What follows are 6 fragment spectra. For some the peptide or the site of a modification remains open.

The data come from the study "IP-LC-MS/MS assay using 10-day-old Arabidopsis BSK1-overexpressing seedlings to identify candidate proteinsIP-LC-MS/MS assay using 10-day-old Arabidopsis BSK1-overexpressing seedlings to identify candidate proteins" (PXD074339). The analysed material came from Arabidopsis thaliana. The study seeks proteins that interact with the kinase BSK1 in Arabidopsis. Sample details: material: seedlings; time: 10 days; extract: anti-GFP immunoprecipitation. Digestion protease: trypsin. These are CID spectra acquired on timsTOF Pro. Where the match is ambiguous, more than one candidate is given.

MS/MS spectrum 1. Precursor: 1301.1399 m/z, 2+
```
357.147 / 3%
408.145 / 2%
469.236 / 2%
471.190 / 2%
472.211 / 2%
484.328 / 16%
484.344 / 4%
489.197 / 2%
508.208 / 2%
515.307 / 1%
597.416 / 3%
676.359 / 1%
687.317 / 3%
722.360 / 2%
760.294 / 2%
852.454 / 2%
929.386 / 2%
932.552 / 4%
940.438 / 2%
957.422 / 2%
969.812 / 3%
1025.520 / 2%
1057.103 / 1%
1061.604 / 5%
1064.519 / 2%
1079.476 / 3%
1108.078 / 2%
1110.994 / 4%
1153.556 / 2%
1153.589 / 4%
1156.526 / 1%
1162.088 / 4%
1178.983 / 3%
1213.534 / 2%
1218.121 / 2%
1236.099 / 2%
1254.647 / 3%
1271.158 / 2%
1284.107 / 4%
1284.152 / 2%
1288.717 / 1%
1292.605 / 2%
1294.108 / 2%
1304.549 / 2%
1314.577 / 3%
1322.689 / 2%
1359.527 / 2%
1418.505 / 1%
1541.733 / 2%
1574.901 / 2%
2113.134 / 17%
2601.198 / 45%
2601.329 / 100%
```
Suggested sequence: (cam)-AGDSTPEELANATQVQGDYLPIVR
Chance of being right: 0.25
Alternatives: AGD(cam)STPEELANATQVQGDYLPIVR (confidence 0.10)
Too few site-determining ions to place the modification firmly.
What each peak is under the best match:
m/z 471.190: b5-H2O
m/z 484.328: y4
m/z 489.197: b5
m/z 597.416: y5
m/z 957.422: b9
m/z 1213.534: b12
m/z 1292.605: parent-NH3^2
m/z 1314.577: b13
m/z 1541.733: b15
m/z 2113.134: y19

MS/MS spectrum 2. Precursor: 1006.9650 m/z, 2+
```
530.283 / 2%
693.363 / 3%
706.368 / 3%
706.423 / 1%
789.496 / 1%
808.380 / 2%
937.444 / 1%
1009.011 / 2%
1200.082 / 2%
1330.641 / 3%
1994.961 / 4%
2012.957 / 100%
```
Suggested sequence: VGVHHYN(deam)GNNVDLGTAC(cam)GK
Chance of being right: 0.55
Alternatives: none in contention
What each peak is:
m/z 530.283: b5
m/z 706.368: y7
m/z 808.380: b7

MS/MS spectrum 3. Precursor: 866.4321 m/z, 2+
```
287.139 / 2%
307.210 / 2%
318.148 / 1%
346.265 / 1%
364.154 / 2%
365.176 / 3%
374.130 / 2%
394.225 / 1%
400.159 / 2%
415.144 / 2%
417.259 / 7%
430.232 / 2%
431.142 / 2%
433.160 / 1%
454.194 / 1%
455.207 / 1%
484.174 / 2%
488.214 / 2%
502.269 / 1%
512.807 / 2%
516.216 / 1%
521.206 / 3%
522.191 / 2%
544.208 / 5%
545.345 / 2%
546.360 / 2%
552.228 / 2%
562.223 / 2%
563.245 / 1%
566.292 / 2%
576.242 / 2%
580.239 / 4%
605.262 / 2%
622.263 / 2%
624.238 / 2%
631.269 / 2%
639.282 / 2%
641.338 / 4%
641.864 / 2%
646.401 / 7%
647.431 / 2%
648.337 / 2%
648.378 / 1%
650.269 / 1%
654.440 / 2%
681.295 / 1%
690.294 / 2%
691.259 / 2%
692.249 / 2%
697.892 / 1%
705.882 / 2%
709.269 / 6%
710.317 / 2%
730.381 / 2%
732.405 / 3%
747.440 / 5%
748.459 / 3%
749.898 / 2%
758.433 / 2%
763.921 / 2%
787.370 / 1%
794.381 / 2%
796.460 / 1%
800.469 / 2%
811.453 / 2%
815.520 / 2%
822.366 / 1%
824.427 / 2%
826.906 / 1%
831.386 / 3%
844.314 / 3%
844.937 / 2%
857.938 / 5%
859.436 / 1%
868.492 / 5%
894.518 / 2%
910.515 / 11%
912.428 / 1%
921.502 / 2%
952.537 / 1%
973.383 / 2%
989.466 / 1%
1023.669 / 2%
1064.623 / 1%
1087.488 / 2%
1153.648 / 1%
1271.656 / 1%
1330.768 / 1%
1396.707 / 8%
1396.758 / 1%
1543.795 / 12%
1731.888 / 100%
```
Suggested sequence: STFDEELYTTKLER
Chance of being right: 0.99
Alternatives: none in contention
What each peak is:
m/z 287.139: y2-NH3
m/z 318.148: b3-H2O
m/z 545.345: y4
m/z 562.223: b5-H2O
m/z 580.239: b5
m/z 641.338: y10^2
m/z 646.401: y5
m/z 691.259: b6-H2O
m/z 709.269: b6
m/z 747.440: y6
m/z 822.366: b7
m/z 910.515: y7
m/z 1396.707: y11
m/z 1543.795: y12

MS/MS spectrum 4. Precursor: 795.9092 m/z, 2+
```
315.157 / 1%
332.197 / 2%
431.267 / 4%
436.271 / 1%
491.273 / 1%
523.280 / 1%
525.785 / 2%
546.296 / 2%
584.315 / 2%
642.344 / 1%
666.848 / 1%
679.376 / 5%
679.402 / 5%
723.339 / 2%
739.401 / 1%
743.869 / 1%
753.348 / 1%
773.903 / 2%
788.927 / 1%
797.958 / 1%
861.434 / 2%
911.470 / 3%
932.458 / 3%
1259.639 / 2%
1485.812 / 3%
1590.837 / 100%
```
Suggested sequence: RLTPDYDALDVANK
Chance of being right: 0.90
Alternatives: none in contention
What each peak is:
m/z 332.197: y3
m/z 431.267: y4
m/z 523.280: b9^2
m/z 546.296: y5
m/z 932.458: b8
m/z 1259.639: b11
m/z 1590.837: parent

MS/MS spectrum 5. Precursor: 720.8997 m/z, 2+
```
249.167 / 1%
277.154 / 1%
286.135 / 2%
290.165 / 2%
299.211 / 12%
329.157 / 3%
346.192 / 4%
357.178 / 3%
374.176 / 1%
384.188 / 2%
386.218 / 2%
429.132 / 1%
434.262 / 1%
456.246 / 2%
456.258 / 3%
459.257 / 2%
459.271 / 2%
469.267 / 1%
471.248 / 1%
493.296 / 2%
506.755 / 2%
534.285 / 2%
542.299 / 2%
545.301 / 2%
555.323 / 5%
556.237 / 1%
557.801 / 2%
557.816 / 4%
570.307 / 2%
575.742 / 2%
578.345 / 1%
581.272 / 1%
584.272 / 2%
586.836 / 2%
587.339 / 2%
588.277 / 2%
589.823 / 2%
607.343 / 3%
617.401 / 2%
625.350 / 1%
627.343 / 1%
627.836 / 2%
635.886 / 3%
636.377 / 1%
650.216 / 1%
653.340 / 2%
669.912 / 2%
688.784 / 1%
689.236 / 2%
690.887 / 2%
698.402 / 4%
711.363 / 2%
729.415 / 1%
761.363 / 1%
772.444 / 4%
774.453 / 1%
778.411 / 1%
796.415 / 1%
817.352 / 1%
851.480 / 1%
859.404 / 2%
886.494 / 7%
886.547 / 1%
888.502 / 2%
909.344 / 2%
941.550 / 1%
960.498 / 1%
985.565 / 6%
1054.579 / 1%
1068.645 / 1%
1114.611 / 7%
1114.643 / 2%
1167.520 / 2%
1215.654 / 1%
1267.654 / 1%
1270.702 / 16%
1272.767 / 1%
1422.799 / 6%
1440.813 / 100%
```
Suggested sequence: AVGVEVNK(cam)QIGNR
Chance of being right: 0.75
Alternatives: none in contention
What each peak is:
m/z 329.157: y3-NH3
m/z 346.192: y3
m/z 456.246: b5
m/z 459.271: y4
m/z 493.296: y8^2
m/z 555.323: b6
m/z 557.801: y9^2
m/z 570.307: y5-NH3
m/z 587.339: y5
m/z 607.343: y10^2
m/z 627.343: y11-NH3^2
m/z 772.444: y6
m/z 886.494: y7
m/z 985.565: y8
m/z 1114.611: y9
m/z 1270.702: y11
m/z 1440.813: parent

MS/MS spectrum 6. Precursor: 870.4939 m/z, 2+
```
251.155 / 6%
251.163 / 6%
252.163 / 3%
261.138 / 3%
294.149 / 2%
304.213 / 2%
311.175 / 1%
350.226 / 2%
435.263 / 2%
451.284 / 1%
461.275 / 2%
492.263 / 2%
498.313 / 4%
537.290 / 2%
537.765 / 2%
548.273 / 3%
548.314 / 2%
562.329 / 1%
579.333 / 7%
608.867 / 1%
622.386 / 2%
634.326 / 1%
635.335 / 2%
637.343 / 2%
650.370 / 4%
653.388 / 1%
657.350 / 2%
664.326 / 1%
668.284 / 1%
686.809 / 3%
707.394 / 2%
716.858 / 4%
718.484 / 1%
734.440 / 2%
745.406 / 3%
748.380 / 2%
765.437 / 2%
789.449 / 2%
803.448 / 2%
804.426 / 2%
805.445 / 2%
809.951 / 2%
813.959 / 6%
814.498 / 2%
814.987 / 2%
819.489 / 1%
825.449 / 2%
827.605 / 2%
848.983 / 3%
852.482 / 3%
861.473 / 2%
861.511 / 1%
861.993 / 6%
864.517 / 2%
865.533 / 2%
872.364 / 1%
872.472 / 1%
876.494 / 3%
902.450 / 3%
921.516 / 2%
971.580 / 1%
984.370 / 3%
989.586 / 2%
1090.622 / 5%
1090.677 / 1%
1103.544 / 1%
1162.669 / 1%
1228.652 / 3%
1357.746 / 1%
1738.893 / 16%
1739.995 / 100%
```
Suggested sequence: IHVTQATLGTGLSK(cam)EK
Chance of being right: 0.50
Alternatives: IHVTQATLGTGLSKE(cam)K (confidence 0.20)
Too few site-determining ions to place the modification firmly.
What each peak is under the best match:
m/z 251.155: b2
m/z 350.226: b3
m/z 461.275: y3
m/z 537.290: y10-NH3^2
m/z 548.314: y4
m/z 579.333: b5
m/z 650.370: b6
m/z 745.406: y14^2
m/z 805.445: y15-NH3^2
m/z 813.959: y15^2
m/z 861.473: parent-H2O^2
m/z 861.993: parent-NH3^2
m/z 864.517: b8
m/z 876.494: y8
m/z 921.516: b9
m/z 971.580: y9-H2O
m/z 989.586: y9
m/z 1090.622: y10
m/z 1739.995: parent